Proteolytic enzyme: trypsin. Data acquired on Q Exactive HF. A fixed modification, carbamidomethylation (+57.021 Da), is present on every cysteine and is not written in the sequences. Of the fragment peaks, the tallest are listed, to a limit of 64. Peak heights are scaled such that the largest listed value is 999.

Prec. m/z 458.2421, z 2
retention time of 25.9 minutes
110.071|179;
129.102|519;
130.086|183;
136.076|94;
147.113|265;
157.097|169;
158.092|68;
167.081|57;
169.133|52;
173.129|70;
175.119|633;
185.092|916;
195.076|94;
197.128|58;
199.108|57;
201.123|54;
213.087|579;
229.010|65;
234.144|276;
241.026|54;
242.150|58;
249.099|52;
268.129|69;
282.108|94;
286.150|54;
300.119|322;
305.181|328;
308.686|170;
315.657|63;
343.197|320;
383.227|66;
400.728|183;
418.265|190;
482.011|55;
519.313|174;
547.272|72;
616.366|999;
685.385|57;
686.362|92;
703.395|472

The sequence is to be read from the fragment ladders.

For the precursor at m/z 458.2421 in charge state 2+, the neutral mass is 914.470 Da.

Take water plus a proton (19.018) as the start and read the y series from the C-terminus:
y1 147.113: +128.095 = K
y2 234.144: +87.031 = S
y3 305.181: +71.037 = A
y4 418.265: +113.084 = L/I
y5 519.313: +101.048 = T
y6 616.366: +97.053 = P
y7 703.395: +87.029 = S
Delta (MH+ - last y): 212.08 = tentatively D + P, order unknown

Start at 1.007 (a proton) and follow the b series from the N-terminus:
b2 213.087: +212.080 = tentatively D + P, order unknown
b3 300.119: +87.032 = S

That gives <gap 212.080>SPTLASK; these steps do not settle the rest. Each L may be isoleucine.

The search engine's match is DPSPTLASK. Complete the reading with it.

212.080 Da is DP, whose residues add up to 212.080.
Total: 914.471 Da calculated, 914.470 Da from the precursor.

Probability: 0.99
Annotation: 129.102: y1-H2O | 130.086: y1-NH3 | 147.113: y1 | 185.092: a2 | 195.076: b2-H2O | 199.108: int PT | 201.123: y4-NH3++ | 213.087: b2 | 234.144: y2 | 282.108: b3-H2O | 300.119: b3 | 305.181: y3 | 308.686: y6++ | 343.197: y7-H2O++ | 383.227: int PTLA | 400.728: y8++ | 418.265: y4 | 519.313: y5 | 616.366: y6 | 685.385: y7-H2O | 703.395: y7